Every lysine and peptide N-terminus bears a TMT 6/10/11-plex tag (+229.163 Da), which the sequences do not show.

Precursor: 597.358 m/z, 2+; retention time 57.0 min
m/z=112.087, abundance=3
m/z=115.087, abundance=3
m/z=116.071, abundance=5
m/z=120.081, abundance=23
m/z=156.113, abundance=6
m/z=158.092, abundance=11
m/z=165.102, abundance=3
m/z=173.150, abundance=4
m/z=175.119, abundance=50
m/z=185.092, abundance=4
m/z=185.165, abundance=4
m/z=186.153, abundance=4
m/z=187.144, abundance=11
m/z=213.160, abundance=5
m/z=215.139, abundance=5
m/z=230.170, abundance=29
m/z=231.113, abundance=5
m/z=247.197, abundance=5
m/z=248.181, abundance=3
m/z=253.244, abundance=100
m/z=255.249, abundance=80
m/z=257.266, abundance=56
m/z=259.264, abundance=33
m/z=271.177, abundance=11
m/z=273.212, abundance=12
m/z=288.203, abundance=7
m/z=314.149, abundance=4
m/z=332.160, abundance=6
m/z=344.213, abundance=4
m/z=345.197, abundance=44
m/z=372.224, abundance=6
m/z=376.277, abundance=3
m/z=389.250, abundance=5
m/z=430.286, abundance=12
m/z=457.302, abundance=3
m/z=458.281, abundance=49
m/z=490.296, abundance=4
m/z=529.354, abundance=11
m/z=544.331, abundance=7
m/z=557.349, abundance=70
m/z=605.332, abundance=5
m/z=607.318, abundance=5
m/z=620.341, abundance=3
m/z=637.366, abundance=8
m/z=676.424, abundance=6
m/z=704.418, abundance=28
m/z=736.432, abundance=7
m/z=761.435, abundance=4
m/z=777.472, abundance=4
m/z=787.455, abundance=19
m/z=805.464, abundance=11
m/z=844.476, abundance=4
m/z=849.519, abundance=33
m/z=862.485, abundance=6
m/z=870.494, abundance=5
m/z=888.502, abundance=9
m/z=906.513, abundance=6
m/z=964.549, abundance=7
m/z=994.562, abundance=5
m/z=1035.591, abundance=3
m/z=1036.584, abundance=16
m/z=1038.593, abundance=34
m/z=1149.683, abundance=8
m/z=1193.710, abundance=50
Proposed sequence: DLVFTTIR, secure, 99%
Mods: only the fixed ones
Elemental formula: C52[13C]4H93N12[15N]O15
Theoretical neutral mass: 1192.7019 Da
Bond coverage: 7 of 7
Measured neutral mass: 1192.701 Da
Fragment assignments:
m/z=112.087, abundance=3, assignment=imm. R-NH3
m/z=115.087, abundance=3, assignment=unknown
m/z=116.071, abundance=5, assignment=unknown
m/z=120.081, abundance=23, assignment=imm. F
m/z=156.113, abundance=6, assignment=unknown
m/z=158.092, abundance=11, assignment=y1-NH3
m/z=165.102, abundance=3, assignment=unknown
m/z=173.150, abundance=4, assignment=unknown
m/z=175.119, abundance=50, assignment=y1
m/z=185.092, abundance=4, assignment=unknown
m/z=185.165, abundance=4, assignment=internal LV-CO
m/z=186.153, abundance=4, assignment=unknown
m/z=187.144, abundance=11, assignment=internal TI-CO
m/z=213.160, abundance=5, assignment=internal LV
m/z=215.139, abundance=5, assignment=internal TI
m/z=230.170, abundance=29, assignment=intact tag
m/z=231.113, abundance=5, assignment=unknown
m/z=247.197, abundance=5, assignment=unknown
m/z=248.181, abundance=3, assignment=unknown
m/z=253.244, abundance=100, assignment=unknown
m/z=255.249, abundance=80, assignment=unknown
m/z=257.266, abundance=56, assignment=unknown
m/z=259.264, abundance=33, assignment=unknown
m/z=271.177, abundance=11, assignment=y2-NH3
m/z=273.212, abundance=12, assignment=unknown
m/z=288.203, abundance=7, assignment=y2
m/z=314.149, abundance=4, assignment=unknown
m/z=332.160, abundance=6, assignment=unknown
m/z=344.213, abundance=4, assignment=unknown
m/z=345.197, abundance=44, assignment=b1
m/z=372.224, abundance=6, assignment=y3-NH3
m/z=376.277, abundance=3, assignment=unknown
m/z=389.250, abundance=5, assignment=y3
m/z=430.286, abundance=12, assignment=a2
m/z=457.302, abundance=3, assignment=unknown
m/z=458.281, abundance=49, assignment=b2
m/z=490.296, abundance=4, assignment=y4
m/z=529.354, abundance=11, assignment=a3
m/z=544.331, abundance=7, assignment=unknown
m/z=557.349, abundance=70, assignment=b3
m/z=605.332, abundance=5, assignment=unknown
m/z=607.318, abundance=5, assignment=unknown
m/z=620.341, abundance=3, assignment=y5-NH3
m/z=637.366, abundance=8, assignment=y5
m/z=676.424, abundance=6, assignment=a4
m/z=704.418, abundance=28, assignment=b4
m/z=736.432, abundance=7, assignment=y6
m/z=761.435, abundance=4, assignment=unknown
m/z=777.472, abundance=4, assignment=a5
m/z=787.455, abundance=19, assignment=b5-H2O
m/z=805.464, abundance=11, assignment=b5
m/z=844.476, abundance=4, assignment=unknown
m/z=849.519, abundance=33, assignment=y7
m/z=862.485, abundance=6, assignment=unknown
m/z=870.494, abundance=5, assignment=unknown
m/z=888.502, abundance=9, assignment=b6-H2O
m/z=906.513, abundance=6, assignment=b6
m/z=964.549, abundance=7, assignment=unknown
m/z=994.562, abundance=5, assignment=unknown
m/z=1035.591, abundance=3, assignment=unknown
m/z=1036.584, abundance=16, assignment=unknown
m/z=1038.593, abundance=34, assignment=unknown
m/z=1149.683, abundance=8, assignment=unknown
m/z=1193.710, abundance=50, assignment=prec

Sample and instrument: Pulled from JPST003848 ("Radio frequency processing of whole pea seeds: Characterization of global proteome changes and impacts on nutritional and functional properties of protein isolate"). Sample: Lathyrus oleraceus subsp. oleraceus. Sample conditions: material: seed protein isolate. Proteins were cut into peptides with trypsin. These spectra were measured on Q Exactive.